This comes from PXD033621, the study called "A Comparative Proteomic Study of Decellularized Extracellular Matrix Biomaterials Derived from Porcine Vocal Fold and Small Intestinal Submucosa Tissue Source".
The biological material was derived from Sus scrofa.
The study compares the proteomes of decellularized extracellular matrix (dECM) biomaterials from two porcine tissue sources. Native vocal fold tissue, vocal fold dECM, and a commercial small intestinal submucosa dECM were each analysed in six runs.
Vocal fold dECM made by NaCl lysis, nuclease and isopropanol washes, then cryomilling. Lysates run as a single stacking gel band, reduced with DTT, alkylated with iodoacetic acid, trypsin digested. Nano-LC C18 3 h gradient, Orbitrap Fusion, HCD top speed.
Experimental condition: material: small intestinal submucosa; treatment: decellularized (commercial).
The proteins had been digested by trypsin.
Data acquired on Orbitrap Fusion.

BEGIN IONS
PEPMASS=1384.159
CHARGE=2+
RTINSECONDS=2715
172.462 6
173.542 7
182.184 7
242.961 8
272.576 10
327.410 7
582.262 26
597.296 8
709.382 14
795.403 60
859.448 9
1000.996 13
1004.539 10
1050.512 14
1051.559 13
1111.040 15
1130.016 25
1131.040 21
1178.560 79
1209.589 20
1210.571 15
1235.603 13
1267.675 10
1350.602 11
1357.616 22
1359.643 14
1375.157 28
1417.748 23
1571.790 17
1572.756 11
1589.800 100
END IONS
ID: none found